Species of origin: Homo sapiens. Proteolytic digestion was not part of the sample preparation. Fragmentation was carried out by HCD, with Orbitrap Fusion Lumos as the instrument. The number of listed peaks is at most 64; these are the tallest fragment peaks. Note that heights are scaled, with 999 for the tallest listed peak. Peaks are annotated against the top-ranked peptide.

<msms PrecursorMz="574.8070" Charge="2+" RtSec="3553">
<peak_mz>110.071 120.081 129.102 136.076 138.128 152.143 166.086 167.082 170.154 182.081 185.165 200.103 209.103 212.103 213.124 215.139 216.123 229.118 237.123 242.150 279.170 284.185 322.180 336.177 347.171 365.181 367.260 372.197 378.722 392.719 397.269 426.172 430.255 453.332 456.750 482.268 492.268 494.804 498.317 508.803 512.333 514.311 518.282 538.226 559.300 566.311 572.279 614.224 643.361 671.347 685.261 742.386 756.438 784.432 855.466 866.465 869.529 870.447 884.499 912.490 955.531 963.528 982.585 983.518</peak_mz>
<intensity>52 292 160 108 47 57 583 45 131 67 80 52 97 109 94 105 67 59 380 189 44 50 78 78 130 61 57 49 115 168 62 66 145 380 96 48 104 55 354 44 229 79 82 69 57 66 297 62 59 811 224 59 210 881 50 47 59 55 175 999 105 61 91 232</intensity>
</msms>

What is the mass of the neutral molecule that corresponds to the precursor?
1147.599 Da, the result of (m/z minus 1.00728) times 2.

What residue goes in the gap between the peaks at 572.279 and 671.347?
The residue matching the gap of 99.068 is valine (V), residue mass 99.068.

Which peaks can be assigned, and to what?
b8 912.490 | b7 784.432 | b6 671.347 | y1 166.086 | y2 237.123 | b5 572.279 | immonium F 120.081 | a7 756.438 | int(LQ) 242.150 | a8 884.499 | b7++ 392.719 | y3-H2O 347.171 | b9++ 492.268 | b8++ 456.750 | b6++ 336.177 | y3 365.181 | int(EV) 229.118 | int(QA) 200.103 | b3 372.197

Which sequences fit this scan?
* SQRAEVLQAF, 0.99